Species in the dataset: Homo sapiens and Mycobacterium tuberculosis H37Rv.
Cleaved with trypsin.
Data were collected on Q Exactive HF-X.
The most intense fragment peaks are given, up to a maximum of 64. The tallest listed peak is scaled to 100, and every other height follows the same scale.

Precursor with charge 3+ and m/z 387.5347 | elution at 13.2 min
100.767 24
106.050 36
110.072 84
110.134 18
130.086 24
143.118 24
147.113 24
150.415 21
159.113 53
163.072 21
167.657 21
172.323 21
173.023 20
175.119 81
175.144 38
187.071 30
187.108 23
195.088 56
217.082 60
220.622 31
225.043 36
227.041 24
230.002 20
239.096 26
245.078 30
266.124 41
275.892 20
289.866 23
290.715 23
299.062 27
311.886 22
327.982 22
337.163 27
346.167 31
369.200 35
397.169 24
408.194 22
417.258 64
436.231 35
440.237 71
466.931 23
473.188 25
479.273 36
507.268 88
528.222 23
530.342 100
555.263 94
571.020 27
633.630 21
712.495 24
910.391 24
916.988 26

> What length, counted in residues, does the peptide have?
12 residues in total.

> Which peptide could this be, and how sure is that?
GHAAVAVDAGHR (almost certain, 99%)

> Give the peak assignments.
555.263 y5
507.268 b6
110.072 imm H
175.119 y1
440.237 y4
195.088 b2
266.124 b3
479.273 a6
369.200 y3
436.231 b5
220.622 y4(2+)
337.163 b4

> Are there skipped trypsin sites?
There are none.